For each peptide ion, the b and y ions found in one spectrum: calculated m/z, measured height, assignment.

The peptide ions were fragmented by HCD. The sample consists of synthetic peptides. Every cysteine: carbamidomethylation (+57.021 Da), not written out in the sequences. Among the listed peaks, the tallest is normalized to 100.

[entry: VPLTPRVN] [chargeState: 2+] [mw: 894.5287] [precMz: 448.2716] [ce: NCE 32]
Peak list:
796.468 33 y7
699.415 86 y6
586.331 100 y5
485.283 56 y4
411.260 2 b4
398.737 55 y7++
332.711 2 b6++
310.213 1 b3
243.145 2 y4++
197.128 17 b2
133.061 2 y1
END

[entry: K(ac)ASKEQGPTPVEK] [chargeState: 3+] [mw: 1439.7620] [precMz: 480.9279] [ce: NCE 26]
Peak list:
984.500 6 y9
969.500 7 b9
855.457 4 y8
771.400 14 b7
727.398 40 y7
714.378 11 b6
670.377 33 y6
647.836 4 b12++
635.836 67 y12++
600.317 100 y11++
586.320 15 b5
583.314 9 b11++
573.324 12 y5
556.801 7 y10++
533.780 4 b10++
485.254 15 b9++
472.277 51 y4
457.277 3 b4
434.730 4 b8++
428.232 2 y8++
386.203 13 b7++
375.224 2 y3
364.203 7 y7++
357.693 10 b6++
335.692 28 y6++
329.182 6 b3
293.663 4 b5++
287.166 1 y5++
276.155 12 y2
242.150 23 b2
236.642 4 y4++
147.113 17 y1
END

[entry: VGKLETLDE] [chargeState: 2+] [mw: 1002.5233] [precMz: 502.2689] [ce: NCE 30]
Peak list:
904.462 30 y8
856.477 26 b8
847.441 7 y7
741.451 31 b7
719.346 1 y6
628.366 27 b6
527.319 21 b5
477.219 4 y4
428.742 14 b8++
398.276 16 b4
376.171 4 y3
371.229 4 b7++
314.687 3 b6++
285.192 10 b3
263.087 100 y2
157.097 7 b2
148.060 65 y1
END

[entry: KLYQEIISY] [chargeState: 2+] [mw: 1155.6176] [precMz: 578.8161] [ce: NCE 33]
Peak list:
975.551 5 b8
888.519 21 b7
775.435 45 b6
662.351 31 b5
533.308 5 b4
488.279 3 b8++
405.250 4 b3
388.221 1 b6++
382.197 3 y3
331.679 3 b5++
269.113 100 y2
242.186 3 b2
182.081 91 y1
END

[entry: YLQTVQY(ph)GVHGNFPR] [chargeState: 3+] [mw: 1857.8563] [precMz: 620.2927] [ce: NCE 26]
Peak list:
1126.483 4 y9
883.453 7 y8
848.404 10 y14++
791.862 35 y13++
727.832 100 y12++
727.363 13 y6
627.774 32 y10++
590.305 16 y5
563.745 23 y9++
442.230 4 y8++
405.213 10 b3
364.185 4 y6++
277.155 26 b2
272.172 4 y2
175.119 9 y1
END

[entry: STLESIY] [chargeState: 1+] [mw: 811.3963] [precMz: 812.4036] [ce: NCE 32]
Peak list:
518.246 76 b5
431.214 100 b4
302.171 96 b3
295.165 36 y2
189.087 84 b2
182.081 36 y1
END

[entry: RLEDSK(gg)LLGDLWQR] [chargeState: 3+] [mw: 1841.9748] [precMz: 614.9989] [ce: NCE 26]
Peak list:
1000.557 16 y8
956.516 15 b7
887.473 58 y7
843.432 16 b6
834.939 2 b13++
774.389 100 y6
770.910 2 b12++
717.368 17 y5
677.870 6 b11++
665.367 3 y10++
621.328 9 b10++
602.341 14 y4
601.294 9 b5
563.814 6 b9++
535.304 39 b8++
514.262 13 b4
500.782 4 y8++
489.257 16 y3
478.762 31 b7++
444.240 8 y7++
422.220 5 b6++
399.235 5 b3
303.178 6 y2
270.192 2 b2
175.119 5 y1
END

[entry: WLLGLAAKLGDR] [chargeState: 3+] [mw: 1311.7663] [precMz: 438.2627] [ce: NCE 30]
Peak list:
1013.610 2 y10
900.526 37 y9
843.505 5 y8
730.421 54 y7
659.383 48 y6
588.346 37 y5
563.851 45 y11++
507.309 100 y10++
460.251 62 y4
450.767 79 y9++
422.256 19 y8++
365.714 27 y7++
347.167 35 y3
330.195 9 y6++
300.171 16 b2
294.677 8 y5++
230.629 1 y4++
175.119 28 y1
END

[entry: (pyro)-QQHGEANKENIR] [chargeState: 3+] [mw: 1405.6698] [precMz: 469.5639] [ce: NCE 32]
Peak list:
1030.528 2 y9
973.506 2 y8
876.396 2 b8
844.464 4 y7
773.426 8 y6
748.301 18 b7
659.383 25 y5
634.258 33 b6
584.297 25 y10++
563.221 45 b5
531.289 100 y4
515.767 51 y9++
503.223 5 b9++
487.257 6 y8++
434.178 13 b4
422.735 15 y7++
402.246 55 y3
387.217 9 y6++
377.157 32 b3
330.195 17 y5++
288.203 10 y2
282.114 4 b5++
240.098 7 b2
175.119 21 y1
END

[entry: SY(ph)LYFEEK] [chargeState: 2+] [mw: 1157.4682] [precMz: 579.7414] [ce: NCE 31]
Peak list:
1071.443 10 y7
828.414 56 y6
754.285 1 b5
715.330 47 y5
607.216 6 b4
552.266 38 y4
444.153 39 b3
405.198 13 y3
331.069 100 b2
276.155 21 y2
147.113 15 y1
END

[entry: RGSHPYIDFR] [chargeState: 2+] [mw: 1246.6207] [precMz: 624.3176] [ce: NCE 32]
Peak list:
1091.527 3 y9
1073.516 1 b9
1034.505 1 y8
947.473 1 y7
926.448 64 b8
811.421 2 b7
810.414 4 y6
698.337 1 b6
546.267 2 y9++
537.262 1 b9++
463.728 3 b8++
438.221 5 b4
349.672 3 b6++
322.187 100 y2
175.119 8 y1
END